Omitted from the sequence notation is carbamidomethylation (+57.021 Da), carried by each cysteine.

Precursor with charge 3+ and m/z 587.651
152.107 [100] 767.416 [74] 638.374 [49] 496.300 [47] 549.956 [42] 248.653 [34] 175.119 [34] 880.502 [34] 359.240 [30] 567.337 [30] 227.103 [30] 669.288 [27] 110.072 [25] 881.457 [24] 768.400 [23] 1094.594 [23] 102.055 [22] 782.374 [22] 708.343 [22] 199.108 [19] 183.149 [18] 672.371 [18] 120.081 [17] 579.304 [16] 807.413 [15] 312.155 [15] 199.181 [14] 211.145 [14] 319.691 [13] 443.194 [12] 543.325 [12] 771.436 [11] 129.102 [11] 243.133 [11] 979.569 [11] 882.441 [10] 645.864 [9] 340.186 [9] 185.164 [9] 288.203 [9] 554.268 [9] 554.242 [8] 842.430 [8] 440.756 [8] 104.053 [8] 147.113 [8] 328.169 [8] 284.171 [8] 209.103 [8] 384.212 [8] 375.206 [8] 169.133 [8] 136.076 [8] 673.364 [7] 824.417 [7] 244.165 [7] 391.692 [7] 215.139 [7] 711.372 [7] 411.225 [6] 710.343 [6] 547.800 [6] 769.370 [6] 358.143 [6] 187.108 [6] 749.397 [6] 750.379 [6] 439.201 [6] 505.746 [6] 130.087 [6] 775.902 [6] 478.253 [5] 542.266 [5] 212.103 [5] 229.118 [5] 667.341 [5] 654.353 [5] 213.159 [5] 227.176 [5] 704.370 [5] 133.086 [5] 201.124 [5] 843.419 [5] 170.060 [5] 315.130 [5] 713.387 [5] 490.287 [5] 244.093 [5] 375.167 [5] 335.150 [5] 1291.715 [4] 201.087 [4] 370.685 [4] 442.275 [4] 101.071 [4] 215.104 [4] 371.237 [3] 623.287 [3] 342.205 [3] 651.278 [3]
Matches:
1) LPEMK[Crotonyl]DVIEAAHALR (99%)
PTMs: crotonylation on K5; Elemental formula: C78H129N21O23S; Theoretical neutral mass: 1759.9291 Da; From protein: 1-phosphofructokinase (fruK, P0AEX1); Residues: 199-213; Organism: Escherichia coli; Precursor neutral mass: 1759.931 Da; Stretches of unproven order: none
Identified fragments:
102.055  immonium E
104.053  immonium M
110.072  immonium H
175.119  y1
183.149  a2
185.164  internal VI-CO
187.108  internal DV-CO
199.108  internal PE-CO
201.087  internal EA
209.103  internal AH
211.145  b2
213.159  internal VI
215.104  internal DV
215.139  internal IE-CO
227.103  internal PE
243.133  internal IE
248.653  y4^2+
284.171  y5^2+
288.203  y2
312.155  internal K[Crotonyl]D
319.691  y6^2+
328.169  internal MK[Crotonyl]
340.186  b3
342.205  internal VIE
358.143  internal PEM
359.240  y3
375.206  y7-H2O^2+
384.212  y7^2+
391.692  b6^2+
411.225  internal K[Crotonyl]DV
440.756  y8^2+
443.194  internal MK[Crotonyl]D
490.287  y9^2+
496.300  y4
542.266  internal MK[Crotonyl]DV
547.800  y10^2+
549.956  y14^3+
554.268  internal PEMK[Crotonyl]
567.337  y5
638.374  y6
645.864  y11^2+
667.341  b5
669.288  internal PEMK[Crotonyl]D
749.397  y7-H2O
767.416  y7
775.902  y13^2+
782.374  b6
880.502  y8
979.569  y9
1094.594  y10

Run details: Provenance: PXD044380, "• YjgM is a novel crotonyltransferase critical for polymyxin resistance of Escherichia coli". The sample derives from Escherichia coli. Sample conditions: material: whole-cell protein; genotype: wild type; extract: crotonyl-lysine peptide enrichment. Digest: trypsin. Recorded with HCD fragmentation (instrument: Q Exactive).